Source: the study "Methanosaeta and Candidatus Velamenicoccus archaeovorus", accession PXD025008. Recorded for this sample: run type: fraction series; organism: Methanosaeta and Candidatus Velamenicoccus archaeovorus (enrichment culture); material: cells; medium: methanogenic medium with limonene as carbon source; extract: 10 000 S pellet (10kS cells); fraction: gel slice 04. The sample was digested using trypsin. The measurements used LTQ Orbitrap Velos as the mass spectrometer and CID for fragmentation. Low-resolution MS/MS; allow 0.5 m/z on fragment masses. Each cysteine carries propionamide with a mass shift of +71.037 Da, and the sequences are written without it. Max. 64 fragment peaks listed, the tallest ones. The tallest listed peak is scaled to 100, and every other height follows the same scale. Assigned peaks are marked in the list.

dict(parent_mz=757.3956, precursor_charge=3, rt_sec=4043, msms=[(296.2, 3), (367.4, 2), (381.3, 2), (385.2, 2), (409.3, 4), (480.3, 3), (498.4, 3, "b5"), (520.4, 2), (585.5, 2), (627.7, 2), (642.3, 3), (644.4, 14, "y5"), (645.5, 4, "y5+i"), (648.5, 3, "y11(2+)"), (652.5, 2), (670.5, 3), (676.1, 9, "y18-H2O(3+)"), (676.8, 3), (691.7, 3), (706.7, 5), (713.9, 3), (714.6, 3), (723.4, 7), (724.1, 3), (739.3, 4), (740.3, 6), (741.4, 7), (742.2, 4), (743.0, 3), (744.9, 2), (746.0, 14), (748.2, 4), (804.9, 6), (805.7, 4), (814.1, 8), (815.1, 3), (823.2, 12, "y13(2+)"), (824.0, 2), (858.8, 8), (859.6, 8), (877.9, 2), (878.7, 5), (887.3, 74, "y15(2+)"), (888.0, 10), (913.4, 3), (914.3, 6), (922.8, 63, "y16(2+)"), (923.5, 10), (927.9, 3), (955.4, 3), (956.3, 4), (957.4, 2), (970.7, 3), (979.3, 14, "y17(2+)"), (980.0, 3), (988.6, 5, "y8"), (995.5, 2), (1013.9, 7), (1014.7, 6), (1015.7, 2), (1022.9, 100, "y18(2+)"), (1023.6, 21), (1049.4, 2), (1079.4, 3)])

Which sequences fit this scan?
{"LLSIAGAYWHGIETNPMLQR": 0.99}

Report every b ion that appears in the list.
b5.